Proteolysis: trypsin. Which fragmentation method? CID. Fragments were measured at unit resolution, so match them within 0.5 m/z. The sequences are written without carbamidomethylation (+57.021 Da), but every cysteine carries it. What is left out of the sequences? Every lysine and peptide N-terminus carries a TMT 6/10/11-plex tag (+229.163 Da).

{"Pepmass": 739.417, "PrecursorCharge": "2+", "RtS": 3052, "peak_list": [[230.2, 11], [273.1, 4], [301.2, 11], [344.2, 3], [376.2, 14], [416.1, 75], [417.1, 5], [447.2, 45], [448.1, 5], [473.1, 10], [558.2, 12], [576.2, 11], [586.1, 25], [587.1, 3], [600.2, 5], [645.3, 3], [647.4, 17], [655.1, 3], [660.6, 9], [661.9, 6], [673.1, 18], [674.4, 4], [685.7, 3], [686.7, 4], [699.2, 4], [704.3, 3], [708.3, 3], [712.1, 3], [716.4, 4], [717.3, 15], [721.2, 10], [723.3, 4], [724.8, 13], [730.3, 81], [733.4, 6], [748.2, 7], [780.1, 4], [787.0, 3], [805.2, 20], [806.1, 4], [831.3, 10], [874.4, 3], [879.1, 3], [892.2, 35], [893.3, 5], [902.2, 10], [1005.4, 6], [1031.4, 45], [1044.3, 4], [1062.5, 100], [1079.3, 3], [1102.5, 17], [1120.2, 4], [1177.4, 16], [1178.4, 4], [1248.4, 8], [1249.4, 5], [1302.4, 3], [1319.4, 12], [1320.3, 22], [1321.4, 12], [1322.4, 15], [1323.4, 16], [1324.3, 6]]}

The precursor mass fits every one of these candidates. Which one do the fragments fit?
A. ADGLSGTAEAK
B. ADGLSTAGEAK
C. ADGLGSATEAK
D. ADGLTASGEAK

Pick A, ADGLSGTAEAK. b and y ions with a match: 20 for A, 17 for B, 16 for C and 14 for D.

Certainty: 0.99
Identified fragments: [(1062.5, "y9"), (416.1, "b2"), (447.2, "y2"), (1031.4, "b9"), (892.2, "y7"), (586.1, "b4"), (805.2, "y6"), (673.1, "b5"), (647.4, "y4"), (1102.5, "b10"), (1177.4, "y10"), (376.2, "y1"), (558.2, "a4 or y3-H2O"), (301.2, "b1"), (576.2, "y3"), (831.3, "b7"), (473.1, "b3"), (902.2, "b8"), (748.2, "y5"), (1005.4, "y8"), (893.3, "y7 13C"), (448.1, "y2 13C"), (417.1, "b2 13C"), (806.1, "y6 13C"), (1178.4, "y10 13C"), (273.1, "a1"), (1044.3, "y9-H2O"), (645.3, "a5"), (655.1, "b5-H2O"), (587.1, "b4 13C")]